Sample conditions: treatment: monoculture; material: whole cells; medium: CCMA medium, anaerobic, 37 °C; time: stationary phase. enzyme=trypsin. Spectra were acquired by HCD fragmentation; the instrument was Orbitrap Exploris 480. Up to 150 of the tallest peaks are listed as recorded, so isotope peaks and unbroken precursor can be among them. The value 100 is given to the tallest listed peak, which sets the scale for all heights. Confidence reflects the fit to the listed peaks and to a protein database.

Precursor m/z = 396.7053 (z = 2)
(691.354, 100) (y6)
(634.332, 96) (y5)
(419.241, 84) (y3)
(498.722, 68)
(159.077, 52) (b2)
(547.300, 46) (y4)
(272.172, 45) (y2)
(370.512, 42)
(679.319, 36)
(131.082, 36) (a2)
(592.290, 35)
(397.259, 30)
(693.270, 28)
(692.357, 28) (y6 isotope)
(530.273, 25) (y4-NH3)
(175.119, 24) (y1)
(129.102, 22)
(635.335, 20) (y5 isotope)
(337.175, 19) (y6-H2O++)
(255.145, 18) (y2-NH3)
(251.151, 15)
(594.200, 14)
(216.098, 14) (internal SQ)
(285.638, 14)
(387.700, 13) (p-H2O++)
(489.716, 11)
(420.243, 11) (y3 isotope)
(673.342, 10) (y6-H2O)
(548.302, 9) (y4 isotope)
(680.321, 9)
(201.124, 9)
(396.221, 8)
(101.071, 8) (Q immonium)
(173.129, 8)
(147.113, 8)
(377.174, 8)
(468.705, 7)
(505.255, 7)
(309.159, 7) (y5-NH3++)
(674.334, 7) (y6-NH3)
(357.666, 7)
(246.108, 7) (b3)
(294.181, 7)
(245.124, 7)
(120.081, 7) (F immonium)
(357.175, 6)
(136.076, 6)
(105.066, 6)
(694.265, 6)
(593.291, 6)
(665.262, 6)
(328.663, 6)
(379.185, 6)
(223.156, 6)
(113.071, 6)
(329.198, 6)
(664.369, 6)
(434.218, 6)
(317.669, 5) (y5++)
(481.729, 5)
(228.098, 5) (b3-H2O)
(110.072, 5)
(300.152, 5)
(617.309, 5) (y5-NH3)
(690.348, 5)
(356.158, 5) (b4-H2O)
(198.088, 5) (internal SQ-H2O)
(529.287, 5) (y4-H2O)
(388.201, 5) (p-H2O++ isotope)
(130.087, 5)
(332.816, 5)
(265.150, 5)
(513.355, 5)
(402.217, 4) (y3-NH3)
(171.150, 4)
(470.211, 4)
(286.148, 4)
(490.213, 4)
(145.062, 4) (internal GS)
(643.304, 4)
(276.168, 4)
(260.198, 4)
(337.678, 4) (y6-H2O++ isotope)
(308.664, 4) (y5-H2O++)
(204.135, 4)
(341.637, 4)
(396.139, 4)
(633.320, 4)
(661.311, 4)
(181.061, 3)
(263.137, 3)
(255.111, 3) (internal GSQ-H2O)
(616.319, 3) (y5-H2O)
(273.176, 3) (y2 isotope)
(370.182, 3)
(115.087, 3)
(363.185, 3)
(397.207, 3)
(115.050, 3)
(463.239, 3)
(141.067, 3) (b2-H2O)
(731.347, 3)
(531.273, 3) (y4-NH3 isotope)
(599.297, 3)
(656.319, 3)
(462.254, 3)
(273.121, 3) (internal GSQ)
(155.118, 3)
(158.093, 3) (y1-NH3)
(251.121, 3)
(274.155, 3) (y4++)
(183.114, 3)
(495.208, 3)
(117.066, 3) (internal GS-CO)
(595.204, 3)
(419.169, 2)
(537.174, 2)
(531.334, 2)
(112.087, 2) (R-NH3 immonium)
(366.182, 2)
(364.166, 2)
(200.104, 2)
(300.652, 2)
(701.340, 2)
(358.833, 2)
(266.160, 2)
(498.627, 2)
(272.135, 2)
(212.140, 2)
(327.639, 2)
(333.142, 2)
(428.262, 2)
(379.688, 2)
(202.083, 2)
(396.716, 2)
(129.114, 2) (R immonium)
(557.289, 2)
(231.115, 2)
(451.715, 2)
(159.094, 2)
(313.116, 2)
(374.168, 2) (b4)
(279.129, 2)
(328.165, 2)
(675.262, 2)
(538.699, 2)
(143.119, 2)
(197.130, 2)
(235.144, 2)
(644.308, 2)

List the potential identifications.
TGSQFPR - 99%